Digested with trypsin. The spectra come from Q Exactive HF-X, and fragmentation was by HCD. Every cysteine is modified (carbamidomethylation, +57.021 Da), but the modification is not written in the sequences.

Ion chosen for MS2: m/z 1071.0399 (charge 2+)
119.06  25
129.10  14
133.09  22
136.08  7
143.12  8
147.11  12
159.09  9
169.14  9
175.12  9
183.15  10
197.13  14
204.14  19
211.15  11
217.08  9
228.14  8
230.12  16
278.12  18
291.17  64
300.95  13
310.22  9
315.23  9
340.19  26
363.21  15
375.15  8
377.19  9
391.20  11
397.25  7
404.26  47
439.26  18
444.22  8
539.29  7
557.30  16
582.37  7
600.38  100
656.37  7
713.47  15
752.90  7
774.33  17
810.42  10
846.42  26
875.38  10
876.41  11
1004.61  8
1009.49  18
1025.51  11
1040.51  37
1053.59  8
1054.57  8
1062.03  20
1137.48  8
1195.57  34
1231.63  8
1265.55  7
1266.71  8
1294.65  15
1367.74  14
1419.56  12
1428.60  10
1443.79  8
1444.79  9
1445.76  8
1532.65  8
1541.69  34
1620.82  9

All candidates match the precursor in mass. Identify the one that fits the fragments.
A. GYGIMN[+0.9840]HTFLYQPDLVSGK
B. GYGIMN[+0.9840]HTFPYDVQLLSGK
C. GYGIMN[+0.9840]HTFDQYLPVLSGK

Candidate C, GYGIMN[+0.9840]HTFDQYLPVLSGK.

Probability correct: 0.99
Fragment annotation: 129.10 is y1-H2O, 136.08 is imm. Y, 147.11 is y1, 169.14 is internal PV-CO, 183.15 is internal LP-CO, 197.13 is internal PV, 204.14 is y2, 211.15 is internal LP, 278.12 is b3, 291.17 is y3, 310.22 is internal LPV, 363.21 is a4, 391.20 is b4, 397.25 is internal PVLS, 404.26 is y4, 582.37 is y6-H2O, 600.38 is y6, 713.47 is y7, 752.90 is y13(2+), 774.33 is b7, 810.42 is y14(2+), 875.38 is b8, 1062.03 is precursor-H2O(2+), 1137.48 is b10, 1265.55 is b11, 1367.74 is y12, 1428.60 is b12, 1541.69 is b13